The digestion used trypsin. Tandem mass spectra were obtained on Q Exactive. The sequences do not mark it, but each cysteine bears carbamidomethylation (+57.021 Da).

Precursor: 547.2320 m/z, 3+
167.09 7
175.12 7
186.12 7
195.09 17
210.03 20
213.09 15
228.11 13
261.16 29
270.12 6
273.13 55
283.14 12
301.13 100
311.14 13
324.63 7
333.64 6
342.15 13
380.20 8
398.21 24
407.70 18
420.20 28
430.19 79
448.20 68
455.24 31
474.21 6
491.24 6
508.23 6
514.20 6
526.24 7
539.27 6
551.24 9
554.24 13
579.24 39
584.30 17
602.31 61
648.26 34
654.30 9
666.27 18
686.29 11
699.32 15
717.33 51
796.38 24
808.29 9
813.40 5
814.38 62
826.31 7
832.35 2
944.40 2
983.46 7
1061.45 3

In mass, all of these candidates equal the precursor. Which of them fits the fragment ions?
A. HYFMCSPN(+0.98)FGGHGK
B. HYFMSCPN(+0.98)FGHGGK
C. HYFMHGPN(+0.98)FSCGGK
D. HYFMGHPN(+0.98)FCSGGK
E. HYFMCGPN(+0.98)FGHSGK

B, that is, HYFMSCPN(+0.98)FGHGGK.

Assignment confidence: confident, 99%
Annotation: GH-CO internal 167.09 | y2-H2O 186.12 | GH internal 195.09 | PN(+0.98) internal 213.09 | y3 261.16 | a2 273.13 | YF-CO internal 283.14 | b2 301.13 | YF internal 311.14 | b5-H2O^2+ 324.63 | FGH internal 342.15 | y4-H2O 380.20 | y4 398.21 | y8^2+ 407.70 | b3-H2O 430.19 | b3 448.20 | y5 455.24 | a4 551.24 | PN(+0.98)FGH internal 554.24 | b4 579.24 | y6 602.31 | b5-H2O 648.26 | b5 666.27 | y7 717.33 | b6-H2O 808.29 | y8 814.38 | b6 826.31 | y10 1061.45